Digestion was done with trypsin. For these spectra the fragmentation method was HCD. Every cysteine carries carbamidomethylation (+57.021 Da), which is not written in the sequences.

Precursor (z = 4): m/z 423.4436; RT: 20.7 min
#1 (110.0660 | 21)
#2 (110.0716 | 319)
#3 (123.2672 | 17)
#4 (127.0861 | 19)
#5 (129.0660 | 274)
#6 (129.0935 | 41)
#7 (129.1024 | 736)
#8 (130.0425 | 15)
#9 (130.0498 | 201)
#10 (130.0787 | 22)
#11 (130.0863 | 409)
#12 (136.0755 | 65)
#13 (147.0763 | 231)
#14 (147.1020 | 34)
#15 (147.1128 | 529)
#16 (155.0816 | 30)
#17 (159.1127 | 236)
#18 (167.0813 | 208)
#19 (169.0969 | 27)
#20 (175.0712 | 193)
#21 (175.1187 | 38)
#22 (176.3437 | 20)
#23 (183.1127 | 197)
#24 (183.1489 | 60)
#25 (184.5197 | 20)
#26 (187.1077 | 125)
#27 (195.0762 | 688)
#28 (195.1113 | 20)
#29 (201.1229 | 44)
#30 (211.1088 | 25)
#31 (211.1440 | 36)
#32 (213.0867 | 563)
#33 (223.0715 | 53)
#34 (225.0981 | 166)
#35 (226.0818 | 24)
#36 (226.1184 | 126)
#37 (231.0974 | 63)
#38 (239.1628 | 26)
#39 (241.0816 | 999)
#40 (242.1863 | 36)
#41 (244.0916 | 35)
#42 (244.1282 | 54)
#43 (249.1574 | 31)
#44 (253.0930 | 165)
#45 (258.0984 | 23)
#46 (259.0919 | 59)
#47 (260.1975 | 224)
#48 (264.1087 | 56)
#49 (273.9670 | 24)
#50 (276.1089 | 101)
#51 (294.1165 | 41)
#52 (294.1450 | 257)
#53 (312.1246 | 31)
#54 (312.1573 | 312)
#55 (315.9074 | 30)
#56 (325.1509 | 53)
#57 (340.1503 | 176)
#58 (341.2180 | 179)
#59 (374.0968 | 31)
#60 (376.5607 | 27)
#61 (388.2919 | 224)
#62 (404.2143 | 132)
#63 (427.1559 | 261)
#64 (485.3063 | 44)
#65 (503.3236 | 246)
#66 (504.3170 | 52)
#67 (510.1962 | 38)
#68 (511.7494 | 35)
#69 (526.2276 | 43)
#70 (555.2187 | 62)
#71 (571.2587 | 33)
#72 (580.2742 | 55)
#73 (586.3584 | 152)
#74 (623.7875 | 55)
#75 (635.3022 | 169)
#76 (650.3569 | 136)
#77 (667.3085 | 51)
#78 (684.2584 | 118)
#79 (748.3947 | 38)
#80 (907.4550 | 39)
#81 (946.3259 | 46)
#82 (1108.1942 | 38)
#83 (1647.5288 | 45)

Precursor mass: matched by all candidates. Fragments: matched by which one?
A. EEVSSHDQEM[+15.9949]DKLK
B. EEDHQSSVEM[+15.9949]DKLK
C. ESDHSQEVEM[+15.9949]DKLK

A

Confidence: 99%
Interpreted peaks: y1+ +K (147.1128), y2+ +L (260.1975), y3+ +K (388.2919), y4+ +D (503.3236), y5+ +M[+15.9949] (650.3569), y7+ +QE (907.4550), y8++ +D (511.7494), y9++ +H (580.2742), y10++ +S (623.7875), y11++ +S (667.3085), b2+ +EE (259.0919), y1-H2O+ (129.1024), y1-NH3+ (130.0863), y2-H2O+ (242.1863), y4-H2O+ (485.3063), y5-CH4SO+ (586.3584), b2-H2O+ (241.0816), b3-H2O+ (340.1503), a2+ (231.0974), internal SSHD (427.1559), internal HDQE (510.1962), imm. H (110.0716)